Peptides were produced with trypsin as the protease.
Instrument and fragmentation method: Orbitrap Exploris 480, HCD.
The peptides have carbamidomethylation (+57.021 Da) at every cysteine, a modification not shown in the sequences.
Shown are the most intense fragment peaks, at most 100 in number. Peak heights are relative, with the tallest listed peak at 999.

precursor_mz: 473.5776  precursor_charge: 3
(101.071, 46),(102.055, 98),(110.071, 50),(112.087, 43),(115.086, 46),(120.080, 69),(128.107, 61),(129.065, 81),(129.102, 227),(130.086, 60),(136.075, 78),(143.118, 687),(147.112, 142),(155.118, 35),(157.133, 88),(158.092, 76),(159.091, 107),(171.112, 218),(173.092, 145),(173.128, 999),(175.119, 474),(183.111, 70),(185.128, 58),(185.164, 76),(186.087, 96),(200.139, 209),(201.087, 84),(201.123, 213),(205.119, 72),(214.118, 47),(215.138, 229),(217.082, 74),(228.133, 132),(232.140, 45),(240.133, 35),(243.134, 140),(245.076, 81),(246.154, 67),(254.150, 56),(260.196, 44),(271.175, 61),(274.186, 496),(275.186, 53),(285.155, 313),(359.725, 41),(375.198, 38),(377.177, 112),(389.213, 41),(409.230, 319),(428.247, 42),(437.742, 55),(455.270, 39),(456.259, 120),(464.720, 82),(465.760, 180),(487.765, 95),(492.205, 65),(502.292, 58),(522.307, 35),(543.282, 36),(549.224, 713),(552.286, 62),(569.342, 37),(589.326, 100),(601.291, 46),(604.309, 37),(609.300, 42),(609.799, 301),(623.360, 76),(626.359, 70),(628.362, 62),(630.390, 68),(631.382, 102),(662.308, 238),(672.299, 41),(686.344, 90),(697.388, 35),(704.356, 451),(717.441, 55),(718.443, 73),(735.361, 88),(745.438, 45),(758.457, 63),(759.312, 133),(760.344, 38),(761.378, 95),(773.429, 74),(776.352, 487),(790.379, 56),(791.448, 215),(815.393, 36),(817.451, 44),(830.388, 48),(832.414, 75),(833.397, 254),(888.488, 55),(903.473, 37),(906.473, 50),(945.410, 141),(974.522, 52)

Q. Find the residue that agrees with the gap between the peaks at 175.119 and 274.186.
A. A residue mass of 99.068, that of valine (V), matches the observed gap of 99.067.

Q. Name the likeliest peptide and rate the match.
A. {"SLDESEQKIDVR": "99%"}

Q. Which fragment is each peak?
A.
| m/z | ion |
|---|---|
| 101.071 | immonium Q |
| 102.055 | immonium E |
| 112.087 | immonium R-NH3 |
| 158.092 | y1-NH3 |
| 173.128 | a2 |
| 175.119 | y1 |
| 183.111 | b2-H2O |
| 201.123 | b2 |
| 274.186 | y2 |
| 389.213 | y3 |
| 487.765 | y8++ |
| 502.292 | y4 |
| 543.282 | y9-H2O++ |
| 552.286 | y9++ |
| 601.291 | y10-NH3++ |
| 609.799 | y10++ |
| 630.390 | y5 |
| 974.522 | y8 |
Further peaks fit a co-eluting peptide: IEDTLEAR (2+, m/z 473.75): b2 243.134, y2 246.154, y3 375.198, y5 589.326, y6 704.356, y7 833.397